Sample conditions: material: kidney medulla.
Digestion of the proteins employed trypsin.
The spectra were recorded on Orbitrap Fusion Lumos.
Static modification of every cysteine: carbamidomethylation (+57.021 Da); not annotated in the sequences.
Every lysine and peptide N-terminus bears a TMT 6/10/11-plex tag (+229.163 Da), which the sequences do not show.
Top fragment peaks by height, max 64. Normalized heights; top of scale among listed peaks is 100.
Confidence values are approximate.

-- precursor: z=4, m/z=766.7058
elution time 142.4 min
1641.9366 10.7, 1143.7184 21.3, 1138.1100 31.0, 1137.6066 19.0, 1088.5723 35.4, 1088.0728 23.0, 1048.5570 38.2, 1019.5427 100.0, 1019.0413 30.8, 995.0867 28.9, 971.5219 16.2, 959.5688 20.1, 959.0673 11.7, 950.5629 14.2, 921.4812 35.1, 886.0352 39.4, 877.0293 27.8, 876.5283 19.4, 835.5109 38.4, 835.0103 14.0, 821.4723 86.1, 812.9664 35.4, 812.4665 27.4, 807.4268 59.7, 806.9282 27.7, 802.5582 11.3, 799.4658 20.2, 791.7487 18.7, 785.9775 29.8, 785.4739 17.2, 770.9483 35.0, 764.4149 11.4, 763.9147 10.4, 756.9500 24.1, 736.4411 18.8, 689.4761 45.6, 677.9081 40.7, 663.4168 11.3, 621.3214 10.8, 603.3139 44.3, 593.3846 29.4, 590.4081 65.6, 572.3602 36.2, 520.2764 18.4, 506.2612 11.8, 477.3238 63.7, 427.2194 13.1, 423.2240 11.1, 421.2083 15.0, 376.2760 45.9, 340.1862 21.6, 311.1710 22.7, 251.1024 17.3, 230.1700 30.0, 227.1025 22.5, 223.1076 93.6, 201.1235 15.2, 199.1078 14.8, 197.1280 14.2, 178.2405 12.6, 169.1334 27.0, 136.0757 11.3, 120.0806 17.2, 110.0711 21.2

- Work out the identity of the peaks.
  230.1700 -> cleaved tag | 376.2760 -> y1 | 421.2083 -> int PPPE | 423.2240 -> int PPEV | 427.2194 -> int PEVT | 477.3238 -> y2 | 520.2764 -> int PPPEV | 572.3602 -> b6^2 | 590.4081 -> y3 | 621.3214 -> int PPPEVT | 663.4168 -> y10^2 | 677.9081 -> b8^2 | 689.4761 -> y4 | 770.9483 -> b9^2 | 802.5582 -> y5 | 812.4665 -> b10-H2O^2 | 812.9664 -> b10-NH3^2 | 821.4723 -> b10^2 | 1143.7184 -> b6 | 1641.9366 -> b10

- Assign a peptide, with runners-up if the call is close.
  VKEISQPNWTPPPEVTLVLTK - 99%